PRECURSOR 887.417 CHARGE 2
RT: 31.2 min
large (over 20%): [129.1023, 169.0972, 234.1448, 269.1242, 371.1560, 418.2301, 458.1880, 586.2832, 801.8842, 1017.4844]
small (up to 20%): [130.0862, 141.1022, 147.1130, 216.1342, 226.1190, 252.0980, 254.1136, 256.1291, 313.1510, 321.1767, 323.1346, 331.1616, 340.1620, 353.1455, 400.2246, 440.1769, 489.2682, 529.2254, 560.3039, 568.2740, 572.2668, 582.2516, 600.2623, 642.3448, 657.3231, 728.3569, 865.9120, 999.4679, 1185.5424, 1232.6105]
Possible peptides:
#1 (carb)-GAPASDSKPGSSEAAPSSK [very strong]
Mods: carbamylation on the N-terminus
Chemical formula: C71H116N22O31
Monoisotopic mass: 1772.8177 Da
Share of listed intensity explained: 80%
From protein: Brain acid soluble protein 1 (BASP1, P80723)
Protein's organism: Homo sapiens
Ions assigned:
  129.1023 y1-H2O
  130.0862 y1-NH3
  141.1022 internal AP-CO
  147.1130 y1
  169.0972 internal AP
  216.1342 y2-H2O
  234.1448 y2
  256.1291 internal PAS
  269.1242 b3
  313.1510 internal DSK-H2O
  321.1767 y3
  331.1616 internal DSK
  340.1620 b4
  371.1560 internal PASD
  418.2301 y4
  458.1880 internal PASDS
  489.2682 y5
  529.2254 internal PGSSEA
  560.3039 y6
  586.2832 internal PASDSK
  801.8842 y17^2
  999.4679 y11-H2O
  1017.4844 y11
  1232.6105 y13

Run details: The sample was sourced from Homo sapiens. Peptide fragmentation: HCD.